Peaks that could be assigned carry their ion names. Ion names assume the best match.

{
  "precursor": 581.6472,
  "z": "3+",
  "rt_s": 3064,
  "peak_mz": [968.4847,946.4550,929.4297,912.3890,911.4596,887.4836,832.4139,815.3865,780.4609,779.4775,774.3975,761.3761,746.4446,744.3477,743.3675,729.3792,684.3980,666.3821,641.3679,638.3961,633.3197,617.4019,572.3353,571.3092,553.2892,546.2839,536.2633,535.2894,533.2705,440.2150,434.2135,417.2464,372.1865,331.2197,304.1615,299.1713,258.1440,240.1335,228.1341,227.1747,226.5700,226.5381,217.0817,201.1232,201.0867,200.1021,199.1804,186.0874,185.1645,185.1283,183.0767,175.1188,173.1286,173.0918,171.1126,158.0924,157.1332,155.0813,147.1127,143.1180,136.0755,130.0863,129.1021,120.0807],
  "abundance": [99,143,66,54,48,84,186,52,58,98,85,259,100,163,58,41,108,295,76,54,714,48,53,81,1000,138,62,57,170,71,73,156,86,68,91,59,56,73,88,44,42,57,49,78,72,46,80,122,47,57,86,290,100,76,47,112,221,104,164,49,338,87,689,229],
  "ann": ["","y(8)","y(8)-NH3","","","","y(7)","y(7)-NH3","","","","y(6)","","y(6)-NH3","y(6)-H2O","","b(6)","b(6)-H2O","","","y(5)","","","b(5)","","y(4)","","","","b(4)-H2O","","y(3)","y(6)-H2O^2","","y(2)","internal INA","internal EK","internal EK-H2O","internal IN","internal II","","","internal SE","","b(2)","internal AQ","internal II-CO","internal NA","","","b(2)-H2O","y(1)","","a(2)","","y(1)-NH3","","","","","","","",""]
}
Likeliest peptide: EAEKIIINAQSEIER, probability 0.99
Modifications: none; Share of listed intensity explained: 46%; Backbone bonds with an ion: 11 of 14; Protein: ATP synthase subunit b (atpF, H9UB89); Protein positions: 100-114; Order not shown by the fragments: E1-A2, E3-I5

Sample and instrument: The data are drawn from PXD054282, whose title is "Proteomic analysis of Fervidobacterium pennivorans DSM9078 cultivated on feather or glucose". The sample under study is from Fervidobacterium pennivorans DSM 9078. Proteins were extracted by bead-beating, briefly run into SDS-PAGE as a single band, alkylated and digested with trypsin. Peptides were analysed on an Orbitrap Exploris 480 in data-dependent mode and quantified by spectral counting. Conditions of this sample: strain: DSM 9078; genome: CP003260. Proteolysis: trypsin. Analysis was carried out on Orbitrap Exploris 480.